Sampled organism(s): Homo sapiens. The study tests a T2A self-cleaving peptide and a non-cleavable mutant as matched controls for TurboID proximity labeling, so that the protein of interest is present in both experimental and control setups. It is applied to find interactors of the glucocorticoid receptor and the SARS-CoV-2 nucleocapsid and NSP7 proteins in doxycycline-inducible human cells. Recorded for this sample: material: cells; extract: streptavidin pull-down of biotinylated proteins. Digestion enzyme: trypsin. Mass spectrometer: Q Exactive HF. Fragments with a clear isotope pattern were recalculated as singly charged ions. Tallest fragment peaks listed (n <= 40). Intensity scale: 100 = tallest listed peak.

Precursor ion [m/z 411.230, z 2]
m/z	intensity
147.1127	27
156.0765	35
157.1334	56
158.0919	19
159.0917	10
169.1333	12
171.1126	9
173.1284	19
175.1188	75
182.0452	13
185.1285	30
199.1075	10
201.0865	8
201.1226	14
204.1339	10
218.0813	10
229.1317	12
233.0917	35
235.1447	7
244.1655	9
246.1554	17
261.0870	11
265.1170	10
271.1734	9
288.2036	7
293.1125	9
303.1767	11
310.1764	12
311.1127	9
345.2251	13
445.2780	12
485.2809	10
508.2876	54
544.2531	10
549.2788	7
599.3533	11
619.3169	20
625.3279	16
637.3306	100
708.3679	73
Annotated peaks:
* 175.12 = y1
* 246.16 = y2
* 345.23 = y3
* 508.29 = y4
* 637.33 = y5
* 708.37 = y6
* 185.13 = b2
* 158.09 = y1-NH3
* 229.13 = y2-NH3
* 619.32 = y5-H2O
* 157.13 = a2
* 171.11 = int(VA)
* 201.09 = int(AE)
* 265.12 = int(EY-CO)
* 293.11 = int(EY)
What it could be:
1) LAEYVAR | 99%
Chemical formula: C37H60N10O11
Theoretical neutral mass: 820.4443 Da
Cleavages seen: 6 of 6
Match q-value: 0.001
Taxon: Homo sapiens